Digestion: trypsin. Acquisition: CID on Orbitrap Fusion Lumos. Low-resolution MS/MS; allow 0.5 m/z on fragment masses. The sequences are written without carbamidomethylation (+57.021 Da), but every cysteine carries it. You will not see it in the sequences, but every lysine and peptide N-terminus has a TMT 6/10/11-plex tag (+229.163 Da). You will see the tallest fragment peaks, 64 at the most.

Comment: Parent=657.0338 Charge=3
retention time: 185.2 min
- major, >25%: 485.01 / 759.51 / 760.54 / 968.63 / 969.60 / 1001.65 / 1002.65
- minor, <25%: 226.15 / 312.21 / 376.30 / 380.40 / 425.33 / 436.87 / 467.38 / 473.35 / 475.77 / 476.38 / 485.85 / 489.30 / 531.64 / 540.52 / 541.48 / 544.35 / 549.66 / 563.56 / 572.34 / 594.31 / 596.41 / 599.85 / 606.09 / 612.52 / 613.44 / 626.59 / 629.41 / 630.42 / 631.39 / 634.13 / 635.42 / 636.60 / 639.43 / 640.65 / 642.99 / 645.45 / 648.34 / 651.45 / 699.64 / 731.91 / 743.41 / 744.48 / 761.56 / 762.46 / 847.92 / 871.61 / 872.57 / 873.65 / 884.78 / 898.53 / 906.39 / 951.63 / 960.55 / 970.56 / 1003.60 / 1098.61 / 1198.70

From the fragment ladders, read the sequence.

For precursor m/z 657.0338 and charge 3+: neutral mass 1968.080 Da.

y series, reading in from the C-terminus, initial value water plus a proton (19.018):
y2 312.21: +293.19 = a gap that fits H + R (order open)
y3 425.33: +113.12 = L/I
y4 572.34: +147.01 = F
y5 629.41: +57.07 = G
y6 743.41: +114.00 = N
y7 871.61: +128.20 = Q
y8 968.63: +97.02 = P
How far from the last y ion to MH+? 1000.46 = unidentified residues

b ladder from the N-terminus, baseline proton = 1.007:
b ion 612.52: +611.51 = unidentified residues
b ion 759.51: +146.99 = F
b ion 872.57: +113.06 = L/I
b ion 1001.65: +129.08 = E
b ion 1098.61: +96.96 = P

Together the steps give [611.51]FLEPQNGFL[293.19], with each open stretch written as its mass. L stands for leucine or isoleucine, which have the same mass.

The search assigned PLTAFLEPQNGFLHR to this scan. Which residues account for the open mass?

611.51 = [TMT6plex]-PLTA (calculated 611.385)
293.19 = HR (calculated 293.160)
The whole peptide comes to 1968.078 Da, against 1968.080 measured.

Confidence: high
Identified fragments:
mz,ion
312.21,y(2)
425.33,y(3)
485.01,y(8) 2+
540.52,y(9)-H2O 2+
572.34,y(4)
612.52,b(4)
613.44,b(4) M+1
629.41,y(5)
743.41,y(6)
759.51,b(5)
871.61,y(7)
872.57,b(6)
968.63,y(8)
1001.65,b(7)
1098.61,b(8)